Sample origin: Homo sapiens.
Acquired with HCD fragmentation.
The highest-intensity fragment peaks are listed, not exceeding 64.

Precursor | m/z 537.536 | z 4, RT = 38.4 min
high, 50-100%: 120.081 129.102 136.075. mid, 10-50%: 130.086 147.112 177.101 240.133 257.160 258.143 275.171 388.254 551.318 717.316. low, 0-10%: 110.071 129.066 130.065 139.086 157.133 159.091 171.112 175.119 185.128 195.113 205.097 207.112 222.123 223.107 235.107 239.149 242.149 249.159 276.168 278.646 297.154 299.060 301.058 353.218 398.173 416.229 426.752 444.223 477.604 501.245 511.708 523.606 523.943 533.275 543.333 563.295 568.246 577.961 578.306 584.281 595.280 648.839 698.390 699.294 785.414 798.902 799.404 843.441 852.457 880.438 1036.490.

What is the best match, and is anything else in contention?
- [Gln->pyro-Glu]-QKGFGTDFKKLESFYIQK (99%)

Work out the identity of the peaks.
147.11 = y1, 275.17 = y2, 388.25 = y3, 551.32 = y4, 698.39 = y5, 785.41 = y6, 477.60 = y11(3+), 852.46 = y14(2+), 240.13 = b2, 297.15 = b3, 444.22 = b4, 501.25 = b5, 717.32 = b7, 798.90 = b14(2+), 880.44 = b15(2+), 129.10 = y1-H2O, 130.09 = y1-NH3, 257.16 = y2-H2O, 258.14 = y2-NH3, 843.44 = y14-H2O(2+), 222.12 = b2-H2O, 223.11 = b2-NH3, 584.28 = b6-H2O, 416.23 = a4, 533.28 = precursor-NH3(4+), 177.10 = int GF-CO, 205.10 = int GF, 207.11 = int SF-CO, 235.11 = int SF, 242.15 = int IQ, 276.17 = int FK, 398.17 = int SFY, 120.08 = imm F, 136.08 = imm Y, 799.40 = b14(2+) iso1

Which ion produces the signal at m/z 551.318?
What appears at m/z 551.318 is y4, namely the last 4 residues (YIQK), charge 1+.

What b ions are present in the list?
b2, b3, b4, b5, b7, b14 and b15.

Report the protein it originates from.
Beta-hexosaminidase subunit beta (HEXB, P07686), residues 373 to 390.

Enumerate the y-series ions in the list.
y1, y2, y3, y4, y5, y6, y11 and y14.